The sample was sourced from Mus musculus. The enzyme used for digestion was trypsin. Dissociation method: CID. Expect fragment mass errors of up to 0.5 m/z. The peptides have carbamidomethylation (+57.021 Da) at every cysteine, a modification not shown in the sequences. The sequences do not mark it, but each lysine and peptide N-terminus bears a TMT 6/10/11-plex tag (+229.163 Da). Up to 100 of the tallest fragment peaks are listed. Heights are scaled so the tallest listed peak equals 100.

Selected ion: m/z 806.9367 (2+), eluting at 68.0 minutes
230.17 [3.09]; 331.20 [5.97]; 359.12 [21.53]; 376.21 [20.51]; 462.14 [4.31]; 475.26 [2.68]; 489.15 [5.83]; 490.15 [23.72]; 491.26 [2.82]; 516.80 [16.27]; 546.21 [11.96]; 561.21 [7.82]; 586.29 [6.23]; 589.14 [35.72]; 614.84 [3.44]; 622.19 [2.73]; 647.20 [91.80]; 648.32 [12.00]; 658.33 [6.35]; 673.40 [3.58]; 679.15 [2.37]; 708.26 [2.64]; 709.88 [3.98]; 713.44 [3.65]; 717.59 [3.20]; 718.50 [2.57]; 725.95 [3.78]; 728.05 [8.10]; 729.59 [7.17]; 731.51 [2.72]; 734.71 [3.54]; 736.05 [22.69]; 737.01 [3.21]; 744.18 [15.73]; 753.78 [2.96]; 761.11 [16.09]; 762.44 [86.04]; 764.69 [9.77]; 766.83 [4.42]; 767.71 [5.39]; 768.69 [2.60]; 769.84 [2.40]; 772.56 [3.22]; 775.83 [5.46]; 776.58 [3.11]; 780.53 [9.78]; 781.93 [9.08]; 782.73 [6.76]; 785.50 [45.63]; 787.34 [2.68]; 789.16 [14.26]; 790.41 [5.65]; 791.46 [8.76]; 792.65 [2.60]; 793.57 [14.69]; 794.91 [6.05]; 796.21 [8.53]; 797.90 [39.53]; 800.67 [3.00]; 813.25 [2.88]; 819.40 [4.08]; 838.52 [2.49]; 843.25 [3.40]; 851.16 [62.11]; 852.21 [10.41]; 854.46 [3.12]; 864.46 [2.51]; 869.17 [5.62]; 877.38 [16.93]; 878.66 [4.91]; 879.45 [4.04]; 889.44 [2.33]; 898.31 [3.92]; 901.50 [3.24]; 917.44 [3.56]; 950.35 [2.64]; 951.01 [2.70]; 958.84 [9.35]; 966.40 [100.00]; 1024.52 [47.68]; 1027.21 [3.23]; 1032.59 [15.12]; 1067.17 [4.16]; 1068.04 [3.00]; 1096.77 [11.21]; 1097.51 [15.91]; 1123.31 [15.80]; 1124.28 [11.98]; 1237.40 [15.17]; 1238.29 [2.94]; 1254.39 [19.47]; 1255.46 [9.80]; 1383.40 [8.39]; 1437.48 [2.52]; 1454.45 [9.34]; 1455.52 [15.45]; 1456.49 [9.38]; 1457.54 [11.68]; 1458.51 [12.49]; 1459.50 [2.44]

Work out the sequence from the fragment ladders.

Precursor record: m/z 806.9367 | charge 2+ | neutral mass 1611.859 Da.

Reading from the C-terminal end, the y series starts at water plus a proton (19.018):
y1 376.21: +357.19 = K(+229.16)
y2 489.15: +112.94 = L/I
y3 546.21: +57.06 = G
y4 647.20: +100.99 = T
y5 762.44: +115.24 = D
y6 877.38: +114.94 = D
y7 1024.52: +147.14 = F
y8 1123.31: +98.79 = V
y9 1254.39: +131.08 = M
Step from the final y ion to the whole peptide (MH+): 358.48 = E with the terminal +229.16

Here is the b series, read from the N-terminus and starting from a proton (1.007):
b1 359.12: +358.11 = E with the terminal +229.16
b2 490.15: +131.03 = M
b3 589.14: +98.99 = V
b4 736.05: +146.91 = F
b5 851.16: +115.11 = D
b6 966.40: +115.24 = D
b(n) 1237.40: +271.00 = tentatively D + R, order unknown
The last b ion falls 357.46 short of MH+ minus water, which corresponds to K(+229.16)

The matched sequence, EMVFDDTGLK, has a theoretical mass of 1611.858 Da. Caveat: nothing in these steps tells L from I.

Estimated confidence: near certain, 99%
Identified fragments:
b6 966.40
y4 647.20
y5 762.44
b5 851.16
y7 1024.52
p-H2O 2+ 797.90
b3 589.14
b2 490.15
b4 736.05
b1 359.12
y1 376.21
y9 1254.39
y6 877.38
y8 1123.31
b9 1237.40
y4 M+1 648.32
y3 546.21
b5 M+1 852.21
y9 M+1 1255.46
a3 561.21
a1 331.20
y2 489.15
a2 462.14
b4 M+1 737.01
b9 M+1 1238.29
b2 M+1 491.26
a4 708.26